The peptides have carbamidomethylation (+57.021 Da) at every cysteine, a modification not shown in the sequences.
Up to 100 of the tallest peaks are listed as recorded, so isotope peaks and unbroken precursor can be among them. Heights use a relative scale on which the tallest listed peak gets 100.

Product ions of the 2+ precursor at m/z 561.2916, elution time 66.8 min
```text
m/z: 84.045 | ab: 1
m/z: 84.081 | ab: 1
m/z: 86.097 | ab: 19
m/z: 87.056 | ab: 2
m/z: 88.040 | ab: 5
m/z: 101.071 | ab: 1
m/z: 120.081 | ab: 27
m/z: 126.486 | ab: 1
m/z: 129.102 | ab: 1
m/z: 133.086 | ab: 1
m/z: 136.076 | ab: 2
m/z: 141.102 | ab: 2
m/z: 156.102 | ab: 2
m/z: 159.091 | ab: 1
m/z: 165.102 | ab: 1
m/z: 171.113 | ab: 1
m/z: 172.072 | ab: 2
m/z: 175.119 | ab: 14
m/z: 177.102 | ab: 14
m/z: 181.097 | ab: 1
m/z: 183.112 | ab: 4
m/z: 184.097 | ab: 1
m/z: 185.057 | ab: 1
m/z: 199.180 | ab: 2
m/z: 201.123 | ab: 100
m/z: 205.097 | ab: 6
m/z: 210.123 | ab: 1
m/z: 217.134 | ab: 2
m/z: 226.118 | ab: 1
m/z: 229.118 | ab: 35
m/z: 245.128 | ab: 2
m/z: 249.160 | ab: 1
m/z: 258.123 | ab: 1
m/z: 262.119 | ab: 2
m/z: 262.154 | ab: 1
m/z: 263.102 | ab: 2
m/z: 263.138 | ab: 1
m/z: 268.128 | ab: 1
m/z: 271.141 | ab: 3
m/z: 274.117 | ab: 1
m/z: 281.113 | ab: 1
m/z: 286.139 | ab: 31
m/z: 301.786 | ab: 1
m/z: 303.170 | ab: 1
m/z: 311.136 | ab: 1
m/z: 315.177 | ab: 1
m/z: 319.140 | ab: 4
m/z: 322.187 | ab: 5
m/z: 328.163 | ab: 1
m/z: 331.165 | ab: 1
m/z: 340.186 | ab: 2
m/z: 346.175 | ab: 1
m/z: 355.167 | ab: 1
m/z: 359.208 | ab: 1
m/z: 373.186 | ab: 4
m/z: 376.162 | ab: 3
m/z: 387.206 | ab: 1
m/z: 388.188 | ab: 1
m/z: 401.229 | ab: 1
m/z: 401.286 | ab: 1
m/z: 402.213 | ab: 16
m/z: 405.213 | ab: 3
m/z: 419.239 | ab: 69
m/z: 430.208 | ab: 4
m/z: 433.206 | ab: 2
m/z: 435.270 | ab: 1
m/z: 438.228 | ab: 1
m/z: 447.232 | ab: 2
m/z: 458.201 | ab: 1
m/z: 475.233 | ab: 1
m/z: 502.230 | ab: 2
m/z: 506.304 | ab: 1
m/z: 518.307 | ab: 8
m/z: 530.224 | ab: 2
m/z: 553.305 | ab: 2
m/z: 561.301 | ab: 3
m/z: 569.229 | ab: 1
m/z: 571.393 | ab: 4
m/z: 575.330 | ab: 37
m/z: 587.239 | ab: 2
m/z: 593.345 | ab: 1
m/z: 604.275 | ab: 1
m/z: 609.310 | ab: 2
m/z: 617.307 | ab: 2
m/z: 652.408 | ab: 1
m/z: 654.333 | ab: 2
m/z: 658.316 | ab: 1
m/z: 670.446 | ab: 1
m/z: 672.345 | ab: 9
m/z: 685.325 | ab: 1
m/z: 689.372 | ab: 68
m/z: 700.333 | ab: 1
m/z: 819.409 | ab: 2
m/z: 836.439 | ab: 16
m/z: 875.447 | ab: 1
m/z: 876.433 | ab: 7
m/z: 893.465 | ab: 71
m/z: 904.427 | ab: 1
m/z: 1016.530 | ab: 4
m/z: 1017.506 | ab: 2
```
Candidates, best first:
1. DLGFNGVPFR	high
Mods: none
Chemical formula: C52H76N14O14
Calculated monoisotopic mass: 1120.5665 Da
Error: +1.9 ppm
Backbone bonds with an ion: 8 of 9
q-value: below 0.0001
Ion assignments:
ion	m/z
imm L/I	86.097
imm N	87.056
a1	88.040
imm F	120.081
int. LG	171.113
int. NG	172.072
y1	175.119
int. GF-28	177.102
a2	201.123
int. GF	205.097
int. PF-28	217.134
b2	229.118
int. PF	245.128
int. FN	262.119
b3-18	268.128
int. NGV	271.141
b3	286.139
int. GFN	319.140
y2	322.187
int. GFNG	376.162
y3-18	401.229
y3-17	402.213
a4	405.213
y3	419.239
b4	433.206
y8^2+	447.232
y4	518.307
b5-17	530.224
y5	575.330
b6	604.275
y6-17	672.345
b7-18	685.325
y6	689.372
y7-17	819.409
y7	836.439
y8-17	876.433
y8	893.465

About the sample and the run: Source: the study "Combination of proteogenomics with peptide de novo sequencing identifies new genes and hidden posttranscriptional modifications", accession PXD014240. The sample was obtained from Sordaria macrospora. Sample conditions: strain: R19027 (wild type); genotype: wild type; genome: PRJNA391581; material: mycelium; time: 7 days; medium: BMM liquid medium; method: trypsin digestion, pH 8. Protein digestion was performed with trypsin.